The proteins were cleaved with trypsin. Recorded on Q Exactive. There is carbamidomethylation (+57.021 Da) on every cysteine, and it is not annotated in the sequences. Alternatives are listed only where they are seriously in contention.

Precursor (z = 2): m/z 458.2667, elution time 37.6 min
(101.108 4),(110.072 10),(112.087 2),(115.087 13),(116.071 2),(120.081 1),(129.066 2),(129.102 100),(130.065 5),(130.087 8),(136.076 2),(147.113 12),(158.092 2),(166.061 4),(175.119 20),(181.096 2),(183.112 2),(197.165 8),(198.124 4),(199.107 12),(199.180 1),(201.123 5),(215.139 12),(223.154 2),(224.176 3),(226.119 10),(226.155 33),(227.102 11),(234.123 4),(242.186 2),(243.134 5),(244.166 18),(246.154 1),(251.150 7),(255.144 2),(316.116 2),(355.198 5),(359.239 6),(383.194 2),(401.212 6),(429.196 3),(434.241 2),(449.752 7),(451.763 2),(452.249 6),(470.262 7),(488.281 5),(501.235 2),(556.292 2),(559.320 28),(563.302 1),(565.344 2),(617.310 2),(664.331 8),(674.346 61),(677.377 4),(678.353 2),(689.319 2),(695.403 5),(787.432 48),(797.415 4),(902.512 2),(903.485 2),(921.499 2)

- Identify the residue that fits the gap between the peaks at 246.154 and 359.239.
  It works out to 113.085, which fits leucine or isoleucine (L/I) (residue mass 113.084).

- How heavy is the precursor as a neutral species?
  From (m/z − 1.00728) × 2 we get 914.519 Da.

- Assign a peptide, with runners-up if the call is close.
  KLDAELAR
Estimated probability: 99%

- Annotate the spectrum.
  175.119	y1 +R
246.154	y2 +A
359.239	y3 +L
488.281	y4 +E
559.320	y5 +A
674.346	y6 +D
787.432	y7 +L
242.186	b2 +KL
158.092	y1-NH3
224.176	b2-H2O
101.108	a1
449.752	prec-NH3^2
316.116	internal-DAE
429.196	internal-LDAE
112.087	R-NH3 immonium